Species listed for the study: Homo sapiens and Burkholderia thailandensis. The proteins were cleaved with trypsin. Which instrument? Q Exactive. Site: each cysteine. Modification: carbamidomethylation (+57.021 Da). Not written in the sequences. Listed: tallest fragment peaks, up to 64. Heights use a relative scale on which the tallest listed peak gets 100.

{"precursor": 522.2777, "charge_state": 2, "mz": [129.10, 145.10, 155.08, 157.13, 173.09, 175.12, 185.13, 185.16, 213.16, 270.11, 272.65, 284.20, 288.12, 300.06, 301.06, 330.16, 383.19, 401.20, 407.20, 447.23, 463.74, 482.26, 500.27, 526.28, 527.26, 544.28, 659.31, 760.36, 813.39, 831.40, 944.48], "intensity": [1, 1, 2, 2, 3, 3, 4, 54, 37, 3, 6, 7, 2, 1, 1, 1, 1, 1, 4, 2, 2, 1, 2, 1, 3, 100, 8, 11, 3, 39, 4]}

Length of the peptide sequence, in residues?
The peptide has 10 residues.

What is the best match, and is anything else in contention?
VLATDPGSQR
Posterior probability: 99%
Competing matches: none found

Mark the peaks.
  145.10 int(AT-CO)
  155.08 int(PG)
  157.13 int(LA-CO)
  173.09 int(AT)
  175.12 y1
  185.13 int(LA)
  185.16 a2
  213.16 b2
  270.11 int(DPG)
  272.65 y5 2+
  284.20 b3
  288.12 int(ATD)
  330.16 y6 2+
  401.20 int(LATD)
  407.20 y8-H2O 2+
  447.23 y4
  463.74 y9-H2O 2+
  482.26 b5-H2O
  500.27 b5
  526.28 y5-H2O
  527.26 y5-NH3
  544.28 y5
  659.31 y6
  760.36 y7
  813.39 y8-H2O
  831.40 y8
  944.48 y9